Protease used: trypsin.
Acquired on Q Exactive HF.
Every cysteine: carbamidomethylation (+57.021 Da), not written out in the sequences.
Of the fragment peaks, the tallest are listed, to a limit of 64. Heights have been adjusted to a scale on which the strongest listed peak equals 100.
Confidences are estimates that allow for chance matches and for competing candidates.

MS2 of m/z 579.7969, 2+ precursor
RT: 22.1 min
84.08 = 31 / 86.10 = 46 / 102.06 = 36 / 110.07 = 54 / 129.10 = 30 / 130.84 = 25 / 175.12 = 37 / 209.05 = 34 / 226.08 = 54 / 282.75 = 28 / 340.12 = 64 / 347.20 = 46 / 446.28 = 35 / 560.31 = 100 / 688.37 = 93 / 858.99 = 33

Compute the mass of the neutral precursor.
Take the m/z, subtract 1.00728, multiply what remains by 2, and you get 1157.579 Da.

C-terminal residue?
R, arginine.

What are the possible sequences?
ENNLQNVTAR
Reliability: confident, 99%

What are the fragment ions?
86.10 [immonium L/I], 102.06 [a1], 175.12 [y1], 226.08 [b2-H2O], 340.12 [b3-H2O], 347.20 [y3], 446.28 [y4], 560.31 [y5], 688.37 [y6]

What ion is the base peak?
The peak at m/z 560.31 belongs to y5, i.e. the last 5 residues (NVTAR), charge 1+.

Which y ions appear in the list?
y1, y3, y4, y5 and y6.

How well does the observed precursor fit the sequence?
A theoretical m/z of 579.7967 puts the error at +0.3 ppm.

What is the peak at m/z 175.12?
You are looking at y1 at m/z 175.12, which corresponds to the last residue (R), charge 1+.